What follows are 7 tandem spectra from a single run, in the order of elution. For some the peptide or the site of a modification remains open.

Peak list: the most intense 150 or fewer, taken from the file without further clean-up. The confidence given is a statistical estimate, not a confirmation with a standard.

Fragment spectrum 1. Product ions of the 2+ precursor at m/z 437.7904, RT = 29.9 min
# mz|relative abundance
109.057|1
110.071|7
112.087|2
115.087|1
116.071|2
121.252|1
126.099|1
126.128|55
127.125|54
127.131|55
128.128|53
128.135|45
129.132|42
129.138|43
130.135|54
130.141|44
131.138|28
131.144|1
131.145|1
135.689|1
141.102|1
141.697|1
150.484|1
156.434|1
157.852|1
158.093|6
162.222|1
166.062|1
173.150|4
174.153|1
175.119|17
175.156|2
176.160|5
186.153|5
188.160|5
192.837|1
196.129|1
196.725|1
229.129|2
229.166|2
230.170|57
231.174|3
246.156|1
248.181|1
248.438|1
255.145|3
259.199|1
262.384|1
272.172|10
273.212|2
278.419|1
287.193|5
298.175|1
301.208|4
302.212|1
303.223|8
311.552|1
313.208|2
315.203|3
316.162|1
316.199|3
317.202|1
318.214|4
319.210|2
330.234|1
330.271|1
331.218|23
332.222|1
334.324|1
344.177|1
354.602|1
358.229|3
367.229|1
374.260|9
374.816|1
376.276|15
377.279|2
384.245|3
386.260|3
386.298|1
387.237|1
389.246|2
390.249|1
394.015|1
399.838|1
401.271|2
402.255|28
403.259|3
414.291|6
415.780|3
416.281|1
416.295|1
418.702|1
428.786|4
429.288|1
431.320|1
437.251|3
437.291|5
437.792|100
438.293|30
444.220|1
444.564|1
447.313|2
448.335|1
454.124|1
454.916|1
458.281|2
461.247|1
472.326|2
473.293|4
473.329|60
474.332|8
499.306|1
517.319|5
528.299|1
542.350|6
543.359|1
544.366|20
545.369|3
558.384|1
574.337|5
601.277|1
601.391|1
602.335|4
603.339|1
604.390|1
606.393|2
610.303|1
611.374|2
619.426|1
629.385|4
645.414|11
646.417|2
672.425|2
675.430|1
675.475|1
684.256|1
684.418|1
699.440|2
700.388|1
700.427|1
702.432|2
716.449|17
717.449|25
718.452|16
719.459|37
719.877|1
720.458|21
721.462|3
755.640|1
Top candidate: unidentified

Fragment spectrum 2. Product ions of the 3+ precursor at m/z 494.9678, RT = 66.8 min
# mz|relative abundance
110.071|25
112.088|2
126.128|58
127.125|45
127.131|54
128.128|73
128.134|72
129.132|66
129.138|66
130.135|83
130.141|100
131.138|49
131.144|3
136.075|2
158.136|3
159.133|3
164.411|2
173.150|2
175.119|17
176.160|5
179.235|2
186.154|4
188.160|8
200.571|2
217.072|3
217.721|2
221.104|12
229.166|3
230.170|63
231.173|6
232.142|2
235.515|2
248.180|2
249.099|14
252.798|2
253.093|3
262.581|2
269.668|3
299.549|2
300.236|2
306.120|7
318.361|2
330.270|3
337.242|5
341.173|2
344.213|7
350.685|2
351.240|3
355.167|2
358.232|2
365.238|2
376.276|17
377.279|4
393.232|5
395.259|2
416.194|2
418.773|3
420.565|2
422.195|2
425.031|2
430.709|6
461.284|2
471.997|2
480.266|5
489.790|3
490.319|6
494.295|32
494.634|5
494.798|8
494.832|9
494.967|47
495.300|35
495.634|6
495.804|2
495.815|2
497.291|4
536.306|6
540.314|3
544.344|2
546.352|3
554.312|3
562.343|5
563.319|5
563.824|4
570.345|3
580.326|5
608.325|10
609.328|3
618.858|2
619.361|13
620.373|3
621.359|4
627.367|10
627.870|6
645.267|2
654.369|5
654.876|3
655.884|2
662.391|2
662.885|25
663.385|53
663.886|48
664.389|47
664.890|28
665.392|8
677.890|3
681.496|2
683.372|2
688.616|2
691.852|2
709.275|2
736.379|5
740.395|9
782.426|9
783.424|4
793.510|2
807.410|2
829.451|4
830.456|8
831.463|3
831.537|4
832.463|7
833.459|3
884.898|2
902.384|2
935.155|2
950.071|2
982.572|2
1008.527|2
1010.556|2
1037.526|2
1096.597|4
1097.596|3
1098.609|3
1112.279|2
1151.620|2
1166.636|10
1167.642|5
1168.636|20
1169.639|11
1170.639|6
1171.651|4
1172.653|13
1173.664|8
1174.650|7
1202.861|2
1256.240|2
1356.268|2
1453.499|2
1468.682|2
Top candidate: [+229.1629]-NK[+229.1629]YGGEK[+229.1629]
Match confidence: 90%
Annotation:
126.128,tag reporter
127.125,tag reporter
127.131,tag reporter
128.128,tag reporter
128.134,tag reporter
129.132,tag reporter
129.138,tag reporter
130.135,tag reporter
130.141,tag reporter
131.138,tag reporter
131.144,tag reporter
136.075,imm(Y)
230.170,intact tag
231.173,intact tag isotope
344.213,b1
351.240,b2^2+
376.276,y1
377.279,y1 isotope
461.284,b4^2+
489.790,b5^2+
494.967,parent^3+
495.300,parent^3+ isotope
495.634,parent^3+ 2nd isotope
554.312,b6^2+
562.343,y3
570.345,y6^2+
619.361,y4
620.373,y4 isotope
782.426,y5
783.424,y5 isotope

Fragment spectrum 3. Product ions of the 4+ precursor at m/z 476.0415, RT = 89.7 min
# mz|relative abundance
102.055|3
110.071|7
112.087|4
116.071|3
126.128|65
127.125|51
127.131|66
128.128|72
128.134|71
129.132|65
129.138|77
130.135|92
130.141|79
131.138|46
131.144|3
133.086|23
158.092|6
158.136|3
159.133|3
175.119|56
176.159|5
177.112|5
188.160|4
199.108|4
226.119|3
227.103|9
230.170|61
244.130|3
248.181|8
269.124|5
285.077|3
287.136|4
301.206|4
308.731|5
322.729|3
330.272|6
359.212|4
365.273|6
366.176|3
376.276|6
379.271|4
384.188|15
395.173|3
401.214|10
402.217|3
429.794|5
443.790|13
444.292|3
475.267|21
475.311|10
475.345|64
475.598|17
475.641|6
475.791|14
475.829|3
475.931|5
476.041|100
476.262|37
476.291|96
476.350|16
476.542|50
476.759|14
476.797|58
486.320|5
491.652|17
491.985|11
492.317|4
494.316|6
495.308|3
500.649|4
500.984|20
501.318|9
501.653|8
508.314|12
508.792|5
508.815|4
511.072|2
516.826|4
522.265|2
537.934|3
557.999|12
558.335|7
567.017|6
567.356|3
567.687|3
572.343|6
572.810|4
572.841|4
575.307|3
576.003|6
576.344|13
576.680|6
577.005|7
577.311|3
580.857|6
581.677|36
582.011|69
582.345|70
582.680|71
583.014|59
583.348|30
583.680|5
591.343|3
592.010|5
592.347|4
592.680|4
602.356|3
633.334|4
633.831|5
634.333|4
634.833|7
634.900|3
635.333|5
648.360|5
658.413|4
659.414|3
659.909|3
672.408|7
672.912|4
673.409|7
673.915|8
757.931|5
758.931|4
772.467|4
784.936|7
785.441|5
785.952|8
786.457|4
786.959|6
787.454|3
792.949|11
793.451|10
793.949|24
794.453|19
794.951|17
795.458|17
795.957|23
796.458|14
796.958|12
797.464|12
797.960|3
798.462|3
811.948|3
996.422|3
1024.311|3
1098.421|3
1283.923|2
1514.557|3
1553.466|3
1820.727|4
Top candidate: [+229.1629]-GK[+229.1629]LEEQK[+229.1629]PER
Match confidence: 85%
Annotation:
102.055,imm(E)
112.087,imm(R-NH3)
126.128,tag reporter
127.125,tag reporter
127.131,tag reporter
128.128,tag reporter
128.134,tag reporter
129.132,tag reporter
129.138,tag reporter
130.135,tag reporter
130.141,tag reporter
131.138,tag reporter
131.144,tag reporter
158.092,y1-NH3
175.119,y1
230.170,intact tag
287.136,y2-NH3
322.729,b2^2+
379.271,b3^2+
384.188,y3-NH3
401.214,y3
402.217,y3 isotope
443.790,b4^2+
444.292,b4^2+ isotope
476.041,parent^4+
476.291,parent^4+ isotope
476.542,parent^4+ 2nd isotope
476.797,parent^4+ 3rd isotope
500.984,b7^3+
501.318,b7^3+ isotope
501.653,b7^3+ 2nd isotope
508.314,b5^2+
508.815,b5^2+ isotope
572.343,b6^2+
572.810,y7^2+
572.841,b6^2+ isotope
576.344,b9^3+
576.680,b9^3+ isotope
577.005,b9^3+ 2nd isotope

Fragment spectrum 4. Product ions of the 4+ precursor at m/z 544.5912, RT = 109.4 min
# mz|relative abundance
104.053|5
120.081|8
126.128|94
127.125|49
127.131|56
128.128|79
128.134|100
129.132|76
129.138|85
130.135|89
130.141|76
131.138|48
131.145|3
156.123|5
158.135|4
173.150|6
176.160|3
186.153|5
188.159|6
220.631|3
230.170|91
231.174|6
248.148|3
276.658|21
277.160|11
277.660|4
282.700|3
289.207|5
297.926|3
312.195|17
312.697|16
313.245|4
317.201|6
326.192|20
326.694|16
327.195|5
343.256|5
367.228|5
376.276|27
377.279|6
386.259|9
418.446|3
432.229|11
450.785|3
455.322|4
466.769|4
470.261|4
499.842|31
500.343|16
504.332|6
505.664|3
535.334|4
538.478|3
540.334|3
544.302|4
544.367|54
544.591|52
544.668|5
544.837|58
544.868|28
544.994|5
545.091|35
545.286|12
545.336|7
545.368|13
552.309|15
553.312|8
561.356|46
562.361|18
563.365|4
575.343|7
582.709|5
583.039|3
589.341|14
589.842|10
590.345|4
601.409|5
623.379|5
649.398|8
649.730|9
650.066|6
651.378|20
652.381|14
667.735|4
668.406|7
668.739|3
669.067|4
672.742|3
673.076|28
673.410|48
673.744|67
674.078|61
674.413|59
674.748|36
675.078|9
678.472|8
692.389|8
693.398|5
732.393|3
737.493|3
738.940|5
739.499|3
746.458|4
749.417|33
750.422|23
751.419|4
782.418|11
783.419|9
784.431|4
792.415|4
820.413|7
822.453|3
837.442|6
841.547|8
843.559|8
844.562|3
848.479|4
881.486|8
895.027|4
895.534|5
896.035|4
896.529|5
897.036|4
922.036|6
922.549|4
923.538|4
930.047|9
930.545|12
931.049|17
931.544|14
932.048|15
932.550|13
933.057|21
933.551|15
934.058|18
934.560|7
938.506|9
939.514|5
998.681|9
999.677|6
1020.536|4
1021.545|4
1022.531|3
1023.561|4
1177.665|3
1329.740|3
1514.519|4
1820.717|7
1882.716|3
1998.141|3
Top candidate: [+229.1629]-SNNFQK[+229.1629]PK[+229.1629]PAK[+229.1629]
Match confidence: 25%
Annotation:
120.081,imm(F)
126.128,tag reporter
127.125,tag reporter
127.131,tag reporter
128.128,tag reporter
128.134,tag reporter
129.132,tag reporter
129.138,tag reporter
130.135,tag reporter
130.141,tag reporter
131.138,tag reporter
131.145,tag reporter
230.170,intact tag
231.174,intact tag isotope
289.207,a1
317.201,b1
376.276,y1
377.279,y1 isotope
499.842,y5^2+
500.343,y5^2+ isotope
540.334,parent-NH3^4+
544.591,parent^4+
544.837,parent^4+ isotope
545.091,parent^4+ 2nd isotope
545.336,parent^4+ 3rd isotope
589.341,b6^2+
589.842,b6^2+ isotope
590.345,b6^2+ 2nd isotope
678.472,y6^2+
792.415,a5
820.413,b5
998.681,y5
999.677,y5 isotope
1177.665,b6

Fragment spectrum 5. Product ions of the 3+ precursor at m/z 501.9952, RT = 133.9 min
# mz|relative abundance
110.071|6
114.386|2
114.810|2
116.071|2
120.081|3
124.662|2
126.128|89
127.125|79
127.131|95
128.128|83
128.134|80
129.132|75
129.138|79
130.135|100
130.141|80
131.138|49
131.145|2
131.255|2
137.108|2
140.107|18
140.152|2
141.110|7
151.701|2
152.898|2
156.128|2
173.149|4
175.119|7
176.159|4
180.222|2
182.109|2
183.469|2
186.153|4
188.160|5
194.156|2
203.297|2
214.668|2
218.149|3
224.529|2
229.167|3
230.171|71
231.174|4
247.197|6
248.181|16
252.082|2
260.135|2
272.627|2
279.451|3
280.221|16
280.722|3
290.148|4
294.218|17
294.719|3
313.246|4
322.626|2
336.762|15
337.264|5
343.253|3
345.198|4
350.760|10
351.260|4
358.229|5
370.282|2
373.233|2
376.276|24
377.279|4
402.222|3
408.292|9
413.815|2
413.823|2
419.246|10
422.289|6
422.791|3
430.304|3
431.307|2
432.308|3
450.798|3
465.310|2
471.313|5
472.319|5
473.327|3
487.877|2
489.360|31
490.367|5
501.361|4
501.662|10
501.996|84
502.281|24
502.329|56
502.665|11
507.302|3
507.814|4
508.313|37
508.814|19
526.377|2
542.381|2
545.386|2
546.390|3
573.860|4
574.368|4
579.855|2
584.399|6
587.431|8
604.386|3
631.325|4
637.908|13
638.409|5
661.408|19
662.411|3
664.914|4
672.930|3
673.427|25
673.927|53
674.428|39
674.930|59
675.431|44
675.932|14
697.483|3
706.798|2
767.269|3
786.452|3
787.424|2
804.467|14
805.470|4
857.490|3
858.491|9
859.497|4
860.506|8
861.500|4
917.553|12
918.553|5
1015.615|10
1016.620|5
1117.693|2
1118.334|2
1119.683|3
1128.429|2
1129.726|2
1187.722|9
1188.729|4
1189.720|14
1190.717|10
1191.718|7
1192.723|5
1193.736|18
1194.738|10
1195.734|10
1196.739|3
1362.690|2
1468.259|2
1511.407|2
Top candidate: [+229.1629]-IFAVGVGAALK[+229.1629]
Match confidence: 80%
Annotation:
120.081,imm(F)
126.128,tag reporter
127.125,tag reporter
127.131,tag reporter
128.128,tag reporter
128.134,tag reporter
129.132,tag reporter
129.138,tag reporter
130.135,tag reporter
130.141,tag reporter
131.138,tag reporter
131.145,tag reporter
230.171,intact tag
231.174,intact tag isotope
343.253,b1
376.276,y1
377.279,y1 isotope
489.360,y2
490.367,y2 isotope
501.996,parent^3+
502.329,parent^3+ isotope
502.665,parent^3+ 2nd isotope
542.381,y3-H2O
1015.615,b9
1016.620,b9 isotope

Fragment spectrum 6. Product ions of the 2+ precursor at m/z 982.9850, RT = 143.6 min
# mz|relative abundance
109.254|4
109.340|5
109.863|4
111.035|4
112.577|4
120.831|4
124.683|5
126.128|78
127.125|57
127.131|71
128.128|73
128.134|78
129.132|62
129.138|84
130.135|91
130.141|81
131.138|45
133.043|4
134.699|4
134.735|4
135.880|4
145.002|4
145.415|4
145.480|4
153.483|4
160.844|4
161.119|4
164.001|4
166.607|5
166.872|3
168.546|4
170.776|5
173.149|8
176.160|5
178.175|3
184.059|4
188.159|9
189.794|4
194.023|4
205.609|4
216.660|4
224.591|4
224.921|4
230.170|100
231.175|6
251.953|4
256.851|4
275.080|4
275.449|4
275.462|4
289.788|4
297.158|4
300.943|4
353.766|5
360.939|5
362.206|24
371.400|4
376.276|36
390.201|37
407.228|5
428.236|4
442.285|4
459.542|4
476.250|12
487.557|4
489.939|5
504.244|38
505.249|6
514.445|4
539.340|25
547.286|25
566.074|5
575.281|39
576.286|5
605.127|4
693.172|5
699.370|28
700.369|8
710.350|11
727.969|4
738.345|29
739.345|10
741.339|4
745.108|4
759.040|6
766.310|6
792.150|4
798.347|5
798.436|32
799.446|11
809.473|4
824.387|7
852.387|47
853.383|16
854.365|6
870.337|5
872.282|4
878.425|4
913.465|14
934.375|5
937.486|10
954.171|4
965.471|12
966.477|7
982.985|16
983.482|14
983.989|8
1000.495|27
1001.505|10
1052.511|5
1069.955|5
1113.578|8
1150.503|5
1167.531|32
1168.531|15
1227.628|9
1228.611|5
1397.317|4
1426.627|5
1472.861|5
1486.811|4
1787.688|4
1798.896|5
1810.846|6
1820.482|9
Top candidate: [+229.1629]-C[+57.0215]NAYNISDVC[+57.0215]YK[+229.1629]
Match confidence: 99%
Annotation:
126.128,tag reporter
127.125,tag reporter
127.131,tag reporter
128.128,tag reporter
128.134,tag reporter
129.132,tag reporter
129.138,tag reporter
130.135,tag reporter
130.141,tag reporter
131.138,tag reporter
133.043,imm(C(cam))
230.170,intact tag
231.175,intact tag isotope
362.206,a1
376.276,y1
390.201,b1
476.250,a2
504.244,b2
505.249,b2 isotope
539.340,y2
547.286,a3
575.281,b3
576.286,b3 isotope
699.370,y3
700.369,y3 isotope
710.350,a4
738.345,b4
739.345,b4 isotope
798.436,y4
799.446,y4 isotope
824.387,a5
852.387,b5
853.383,b5 isotope
913.465,y5
937.486,a6
965.471,b6
966.477,b6 isotope
982.985,parent^2+
983.482,parent^2+ isotope
983.989,parent^2+ 2nd isotope
1000.495,y6
1001.505,y6 isotope
1052.511,b7
1113.578,y7
1150.503,b8-NH3
1167.531,b8
1168.531,b8 isotope
1227.628,y8
1228.611,y8 isotope
1426.627,b10

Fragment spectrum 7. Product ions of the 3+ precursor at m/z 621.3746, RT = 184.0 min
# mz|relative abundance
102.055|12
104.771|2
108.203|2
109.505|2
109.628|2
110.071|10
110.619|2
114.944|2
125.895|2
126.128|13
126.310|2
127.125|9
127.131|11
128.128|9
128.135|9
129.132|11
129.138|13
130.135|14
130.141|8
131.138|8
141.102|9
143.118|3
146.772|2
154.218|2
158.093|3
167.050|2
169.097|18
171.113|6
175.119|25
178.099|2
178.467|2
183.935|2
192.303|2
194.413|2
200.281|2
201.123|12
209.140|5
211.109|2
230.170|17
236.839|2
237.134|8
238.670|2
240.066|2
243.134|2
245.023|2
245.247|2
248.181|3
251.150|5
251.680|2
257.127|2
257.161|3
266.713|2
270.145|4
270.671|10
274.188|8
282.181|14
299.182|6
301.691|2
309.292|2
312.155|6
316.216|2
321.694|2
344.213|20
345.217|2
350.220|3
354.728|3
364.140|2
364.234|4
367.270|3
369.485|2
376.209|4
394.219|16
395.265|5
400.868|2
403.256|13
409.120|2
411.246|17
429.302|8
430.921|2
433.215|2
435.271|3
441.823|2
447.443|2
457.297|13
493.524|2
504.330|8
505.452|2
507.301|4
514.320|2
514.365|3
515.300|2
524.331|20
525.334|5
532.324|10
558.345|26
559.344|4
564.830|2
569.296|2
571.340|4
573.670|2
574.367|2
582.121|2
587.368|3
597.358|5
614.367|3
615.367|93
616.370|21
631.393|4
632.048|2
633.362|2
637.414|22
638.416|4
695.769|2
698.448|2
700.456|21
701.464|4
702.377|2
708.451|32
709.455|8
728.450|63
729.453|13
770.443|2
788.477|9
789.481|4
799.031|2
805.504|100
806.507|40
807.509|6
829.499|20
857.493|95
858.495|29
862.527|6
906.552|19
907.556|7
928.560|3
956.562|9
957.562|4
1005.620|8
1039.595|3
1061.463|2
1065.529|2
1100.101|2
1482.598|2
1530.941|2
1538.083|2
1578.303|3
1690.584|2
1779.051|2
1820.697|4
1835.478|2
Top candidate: [+229.1629]-NLTGLEVTPALLHVR
Match confidence: 99%
Annotation:
102.055,imm(E)
110.071,imm(H)
126.128,tag reporter
127.125,tag reporter
127.131,tag reporter
128.128,tag reporter
128.135,tag reporter
129.132,tag reporter
129.138,tag reporter
130.135,tag reporter
130.141,tag reporter
131.138,tag reporter
141.102,int. PA-CO
143.118,int. GL-CO
158.093,y1-NH3
169.097,int. PA
171.113,int. GL
175.119,y1
201.123,int. VT
209.140,int. HV-CO
230.170,intact tag
237.134,int. HV
243.134,int. LE
251.150,int. LH
257.161,y2-NH3
270.145,int. TPA
274.188,y2
282.181,int. PAL
316.216,a1
344.213,b1
345.217,b1 isotope
350.220,int. LHV
354.728,y6^2+
364.234,int. LLH
394.219,y3-NH3
395.265,int. PALL
403.256,y7^2+
411.246,y3
429.302,a2
435.271,int. ALLH
457.297,b2
507.301,y4-NH3
524.331,y4
525.334,y4 isotope
532.324,int. PALLH
558.345,b3
559.344,b3 isotope
587.368,a4
597.358,b4-H2O
615.367,b4
616.370,b4 isotope
631.393,int. PALLHV
637.414,y5
638.416,y5 isotope
700.456,a5
701.464,a5 isotope
708.451,y6
709.455,y6 isotope
728.450,b5
729.453,b5 isotope
788.477,y7-NH3
789.481,y7-NH3 isotope
805.504,y7
806.507,y7 isotope
807.509,y7 2nd isotope
829.499,a6
857.493,b6
858.495,b6 isotope
906.552,y8
907.556,y8 isotope
928.560,a7
956.562,b7
957.562,b7 isotope
1005.620,y9
1039.595,b8-H2O

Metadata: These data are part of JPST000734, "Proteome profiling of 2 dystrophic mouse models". Organism of origin: Mus musculus. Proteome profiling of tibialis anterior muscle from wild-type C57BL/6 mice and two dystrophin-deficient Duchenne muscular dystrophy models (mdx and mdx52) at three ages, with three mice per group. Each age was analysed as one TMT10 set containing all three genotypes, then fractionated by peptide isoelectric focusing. Conditions of this sample: strain: C57BL/6 background; material: tibialis anterior muscle; health: mixed: healthy and Duchenne muscular dystrophy models; time: 80 weeks of age; multiplexed genotypes: wild type, mdx, mdx52 (3 mice each). Digestion protease: trypsin. Acquisition: HCD on Q Exactive.